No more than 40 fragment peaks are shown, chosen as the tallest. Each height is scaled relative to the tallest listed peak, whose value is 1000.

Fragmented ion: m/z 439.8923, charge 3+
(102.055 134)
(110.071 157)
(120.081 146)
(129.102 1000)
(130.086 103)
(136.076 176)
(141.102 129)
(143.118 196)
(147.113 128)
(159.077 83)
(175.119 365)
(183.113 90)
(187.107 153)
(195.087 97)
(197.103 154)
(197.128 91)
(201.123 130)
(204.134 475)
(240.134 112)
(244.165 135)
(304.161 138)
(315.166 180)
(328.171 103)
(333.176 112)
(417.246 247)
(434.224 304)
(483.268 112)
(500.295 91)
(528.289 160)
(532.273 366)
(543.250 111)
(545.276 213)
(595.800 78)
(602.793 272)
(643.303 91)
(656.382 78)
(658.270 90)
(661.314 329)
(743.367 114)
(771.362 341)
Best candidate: LDEREAGITE[Carbamidomethyl]K - 0.75
Precursor neutral mass: 1316.655 Da
Ion assignments: 129.102 y1-H2O, 771.362 b7, 434.224 y3, 602.793 y10++, 545.276 y9++, 315.166 y2-H2O, 102.055 immonium E, 201.123 a2, 147.113 y1, 743.367 a7, 333.176 y2, 130.086 y1-NH3, 643.303 b5

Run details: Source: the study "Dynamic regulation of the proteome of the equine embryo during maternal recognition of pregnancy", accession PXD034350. The sample was prepared from Equus caballus. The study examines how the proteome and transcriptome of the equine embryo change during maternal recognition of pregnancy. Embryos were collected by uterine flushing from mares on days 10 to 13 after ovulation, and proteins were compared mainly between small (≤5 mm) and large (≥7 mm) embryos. Conditions of this sample: material: embryo (conceptus). The peptides come from proteins digested with trypsin. Spectra were acquired by HCD fragmentation; the instrument was Q Exactive HF.